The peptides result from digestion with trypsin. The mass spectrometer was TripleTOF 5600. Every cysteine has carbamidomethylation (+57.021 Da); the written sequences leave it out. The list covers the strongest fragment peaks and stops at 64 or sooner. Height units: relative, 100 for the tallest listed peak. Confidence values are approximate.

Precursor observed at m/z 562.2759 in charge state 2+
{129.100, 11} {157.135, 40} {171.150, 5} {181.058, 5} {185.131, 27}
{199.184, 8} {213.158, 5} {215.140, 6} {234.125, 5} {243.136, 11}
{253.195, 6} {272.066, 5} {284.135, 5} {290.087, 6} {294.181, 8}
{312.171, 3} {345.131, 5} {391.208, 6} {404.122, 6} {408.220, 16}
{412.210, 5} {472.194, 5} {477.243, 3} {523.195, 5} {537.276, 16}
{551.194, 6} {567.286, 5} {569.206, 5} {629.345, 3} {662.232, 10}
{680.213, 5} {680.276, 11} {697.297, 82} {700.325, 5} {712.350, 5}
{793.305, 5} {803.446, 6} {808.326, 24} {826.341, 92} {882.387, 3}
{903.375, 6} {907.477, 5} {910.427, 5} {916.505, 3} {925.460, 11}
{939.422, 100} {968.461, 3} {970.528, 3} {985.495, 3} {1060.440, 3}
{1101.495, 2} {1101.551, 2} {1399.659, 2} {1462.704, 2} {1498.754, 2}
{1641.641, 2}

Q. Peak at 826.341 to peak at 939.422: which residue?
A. Subtraction gives 113.081, which matches the residue mass of leucine or isoleucine (L/I) (113.084).

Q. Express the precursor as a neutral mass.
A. By the relation M = (m/z − 1.00728) × 2, M is 1122.537 Da.

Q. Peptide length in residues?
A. Its length is 9 residues.

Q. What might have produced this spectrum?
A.
* ALLECENFK	confident, 99%

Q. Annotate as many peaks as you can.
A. 294.181 y2, 408.220 y3, 697.297 y5, 826.341 y6, 939.422 y7, 185.131 b2, 129.100 y1-H2O, 680.276 y5-NH3, 808.326 y6-H2O, 157.135 a2, 215.140 internal LE-CO, 243.136 internal LE, 404.122 internal CEN, 551.194 internal CENF

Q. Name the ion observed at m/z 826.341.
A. m/z: 826.341 | Ion: y6 | Description: the last 6 residues (ECENFK), charge 1+